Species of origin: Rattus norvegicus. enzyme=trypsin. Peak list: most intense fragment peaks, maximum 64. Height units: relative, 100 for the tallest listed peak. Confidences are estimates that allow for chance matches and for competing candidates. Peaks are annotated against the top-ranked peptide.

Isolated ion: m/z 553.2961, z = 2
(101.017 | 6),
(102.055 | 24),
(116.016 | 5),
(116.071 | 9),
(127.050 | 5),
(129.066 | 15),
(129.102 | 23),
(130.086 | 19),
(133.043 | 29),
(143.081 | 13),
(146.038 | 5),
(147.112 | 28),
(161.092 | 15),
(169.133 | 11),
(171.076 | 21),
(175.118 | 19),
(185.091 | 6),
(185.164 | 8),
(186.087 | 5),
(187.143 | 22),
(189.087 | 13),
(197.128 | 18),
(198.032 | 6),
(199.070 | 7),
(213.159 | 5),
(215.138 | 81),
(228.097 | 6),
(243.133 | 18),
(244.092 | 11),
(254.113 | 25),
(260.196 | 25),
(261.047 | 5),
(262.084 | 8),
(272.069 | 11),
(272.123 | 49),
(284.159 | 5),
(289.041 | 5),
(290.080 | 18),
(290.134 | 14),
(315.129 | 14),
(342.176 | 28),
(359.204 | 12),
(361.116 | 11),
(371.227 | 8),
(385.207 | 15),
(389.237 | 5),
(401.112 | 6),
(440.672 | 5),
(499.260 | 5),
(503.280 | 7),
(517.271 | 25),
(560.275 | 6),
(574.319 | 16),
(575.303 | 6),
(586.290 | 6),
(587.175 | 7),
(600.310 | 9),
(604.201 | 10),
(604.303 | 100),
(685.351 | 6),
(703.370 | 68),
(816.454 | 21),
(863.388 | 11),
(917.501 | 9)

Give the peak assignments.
[(175.118, "y1"), (359.204, "y3"), (517.271, "y5"), (604.303, "y6"), (703.370, "y7"), (816.454, "y8"), (917.501, "y9"), (189.087, "b2"), (290.134, "b3"), (342.176, "y3-NH3"), (499.260, "y5-H2O"), (586.290, "y6-H2O"), (171.076, "b2-H2O"), (272.123, "b3-H2O"), (385.207, "b4-H2O"), (161.092, "a2"), (185.091, "int PS"), (185.164, "int LV-CO"), (187.143, "int TL-CO"), (197.128, "int TL-H2O"), (213.159, "int LV"), (215.138, "int TL")]

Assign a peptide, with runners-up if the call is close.
TSTLVSGTPSR
Certainty: 99%
Could also be: none

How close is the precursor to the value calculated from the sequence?
The m/z should be 553.2960 in theory, so the error is +0.1 ppm.